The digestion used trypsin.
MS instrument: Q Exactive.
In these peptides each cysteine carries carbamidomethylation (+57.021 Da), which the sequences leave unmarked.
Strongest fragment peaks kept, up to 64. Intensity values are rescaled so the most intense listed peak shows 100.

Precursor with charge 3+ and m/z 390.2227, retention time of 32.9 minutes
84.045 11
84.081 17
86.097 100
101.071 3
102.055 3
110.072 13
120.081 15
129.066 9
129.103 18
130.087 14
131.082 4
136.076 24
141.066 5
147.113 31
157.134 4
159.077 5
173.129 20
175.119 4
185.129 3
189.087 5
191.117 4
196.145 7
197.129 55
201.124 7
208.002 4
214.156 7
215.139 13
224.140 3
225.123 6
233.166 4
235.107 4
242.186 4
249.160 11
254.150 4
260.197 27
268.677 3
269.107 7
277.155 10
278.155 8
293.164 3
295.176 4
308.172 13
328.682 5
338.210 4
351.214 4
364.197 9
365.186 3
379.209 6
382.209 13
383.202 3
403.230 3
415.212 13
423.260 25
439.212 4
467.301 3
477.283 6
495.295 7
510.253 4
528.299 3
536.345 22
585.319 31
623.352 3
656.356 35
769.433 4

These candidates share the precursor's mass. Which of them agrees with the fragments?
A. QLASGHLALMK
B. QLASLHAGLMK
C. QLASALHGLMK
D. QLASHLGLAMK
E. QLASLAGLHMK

Chosen: E (QLASLAGLHMK).

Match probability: 99%
Labelled peaks:
ion	m/z
y1	147.113
y2	278.155
y3	415.212
y4	528.299
y5	585.319
y5++	293.164
y6	656.356
y6++	328.682
y7	769.433
y1-H2O	129.103
y1-NH3	130.087
b2-H2O	224.140
b2-NH3	225.123
b3-H2O	295.176
b4-H2O	382.209
b5-H2O	495.295
b7-H2O	623.352
a1	101.071
a2	214.156
int(AG)	129.066
int(AS-CO)	131.082
int(AS-H2O)	141.066
int(LA-CO)	157.134
int(AS)	159.077
int(SL-CO)	173.129
int(LA)	185.129
int(SL)	201.124
int(HM)	269.107
int(GLH)	308.172
int(AGLH)	379.209
int(GLHM)	439.212
imm Q-NH3	84.045
imm K-NH3	84.081
imm L/I	86.097
imm H	110.072